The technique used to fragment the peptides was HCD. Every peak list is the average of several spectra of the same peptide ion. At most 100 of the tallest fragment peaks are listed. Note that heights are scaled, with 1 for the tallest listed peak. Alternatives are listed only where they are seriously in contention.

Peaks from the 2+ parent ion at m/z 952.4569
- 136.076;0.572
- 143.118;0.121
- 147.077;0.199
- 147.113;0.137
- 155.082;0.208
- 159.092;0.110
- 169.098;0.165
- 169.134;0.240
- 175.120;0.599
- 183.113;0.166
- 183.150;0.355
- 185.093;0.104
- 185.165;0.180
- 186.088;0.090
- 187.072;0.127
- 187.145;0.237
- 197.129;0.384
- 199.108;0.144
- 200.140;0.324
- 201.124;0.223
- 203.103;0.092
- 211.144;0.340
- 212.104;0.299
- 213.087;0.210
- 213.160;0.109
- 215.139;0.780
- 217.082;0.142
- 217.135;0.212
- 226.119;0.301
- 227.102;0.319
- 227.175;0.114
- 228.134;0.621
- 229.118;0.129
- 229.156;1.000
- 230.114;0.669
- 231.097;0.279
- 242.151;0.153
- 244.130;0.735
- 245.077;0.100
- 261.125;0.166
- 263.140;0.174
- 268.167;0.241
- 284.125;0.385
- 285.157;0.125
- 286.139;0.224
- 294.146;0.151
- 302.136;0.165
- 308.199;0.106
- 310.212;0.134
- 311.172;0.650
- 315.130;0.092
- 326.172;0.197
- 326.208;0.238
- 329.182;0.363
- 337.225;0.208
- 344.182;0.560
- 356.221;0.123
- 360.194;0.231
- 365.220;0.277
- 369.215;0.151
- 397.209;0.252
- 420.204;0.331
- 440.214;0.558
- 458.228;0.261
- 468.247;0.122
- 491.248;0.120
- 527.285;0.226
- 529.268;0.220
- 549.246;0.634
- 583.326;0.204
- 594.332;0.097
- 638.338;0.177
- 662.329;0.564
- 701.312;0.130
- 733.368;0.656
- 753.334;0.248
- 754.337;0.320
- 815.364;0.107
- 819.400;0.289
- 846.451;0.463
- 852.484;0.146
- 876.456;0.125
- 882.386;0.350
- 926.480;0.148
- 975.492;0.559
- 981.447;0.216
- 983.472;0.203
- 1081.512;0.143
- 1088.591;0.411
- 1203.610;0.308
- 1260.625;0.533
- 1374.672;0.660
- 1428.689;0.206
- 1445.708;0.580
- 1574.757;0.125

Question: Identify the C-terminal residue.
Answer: Arginine, i.e. R.

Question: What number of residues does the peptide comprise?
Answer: Peptide length = 17 residues.

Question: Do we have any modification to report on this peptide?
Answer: Yes, it has carboxylation on E4.

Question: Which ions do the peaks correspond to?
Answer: y(1) at 175.12; y(3) at 420.20; y(4) at 549.25; y(5) at 662.33; y(6) at 733.37; y(7) at 846.45; y(8) at 975.49; y(10) at 1203.61; y(11) at 1260.63; y(12) at 1374.67; y(13) at 1445.71; b(7) at 701.31; y(13)-NH3 at 1428.69; b(3)-H2O at 268.17; int GDI at 286.14; int IEL at 356.22

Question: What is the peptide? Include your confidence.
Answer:
1. ALTE(+43.99)ANGDIELAIENMR (confidence 99%)

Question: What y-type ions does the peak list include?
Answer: y1, y3, y4, y5, y6, y7, y8, y10, y11, y12 and y13.